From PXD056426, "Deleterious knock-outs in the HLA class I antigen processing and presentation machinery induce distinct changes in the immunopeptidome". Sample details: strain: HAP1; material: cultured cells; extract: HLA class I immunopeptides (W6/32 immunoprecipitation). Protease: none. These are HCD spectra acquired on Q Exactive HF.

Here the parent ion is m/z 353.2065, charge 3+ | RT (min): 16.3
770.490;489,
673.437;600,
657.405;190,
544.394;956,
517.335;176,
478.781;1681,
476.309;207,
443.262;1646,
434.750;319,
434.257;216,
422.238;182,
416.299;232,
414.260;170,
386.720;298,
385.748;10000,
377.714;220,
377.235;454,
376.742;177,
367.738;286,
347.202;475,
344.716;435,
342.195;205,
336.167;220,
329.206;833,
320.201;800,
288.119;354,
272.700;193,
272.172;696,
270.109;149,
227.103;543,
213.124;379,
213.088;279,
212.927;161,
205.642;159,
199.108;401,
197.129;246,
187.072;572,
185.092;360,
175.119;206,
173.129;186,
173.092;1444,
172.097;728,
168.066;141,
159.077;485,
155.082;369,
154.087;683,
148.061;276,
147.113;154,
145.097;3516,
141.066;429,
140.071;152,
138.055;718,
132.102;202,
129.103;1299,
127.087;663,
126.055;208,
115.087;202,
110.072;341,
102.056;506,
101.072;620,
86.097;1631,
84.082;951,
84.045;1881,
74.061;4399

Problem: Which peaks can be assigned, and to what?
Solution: 132.10: y1; 416.30: y3; 544.39: y4; 272.70: y4^2+; 673.44: y5; 770.49: y6; 385.75: y6^2+; 443.26: y7^2+; 478.78: y8^2+; 173.09: b2; 288.12: b3; 376.74: y6-H2O^2+; 377.24: y6-NH3^2+; 434.26: y7-H2O^2+; 434.75: y7-NH3^2+; 155.08: b2-H2O; 270.11: b3-H2O; 74.06: a1; 145.10: a2; 347.20: precursor-H2O^3+; 159.08: internal AD-CO; 185.09: internal DP-CO; 187.07: internal AD; 199.11: internal PE-CO; 213.09: internal DP; 227.10: internal PE; 84.05: imm E-H2O; 84.08: imm K-NH3; 86.10: imm L/I; 102.06: imm E

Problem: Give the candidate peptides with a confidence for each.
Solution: TADPEKRKL, 99%

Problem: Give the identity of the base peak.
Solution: The annotation at m/z 385.748 is y6^2+, which stands for the last 6 residues (PEKRKL), charge 2+.

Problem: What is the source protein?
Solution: Histone acetyltransferase p300 (EP300, Q09472), residues 329 to 337 (shared; other genes: 1).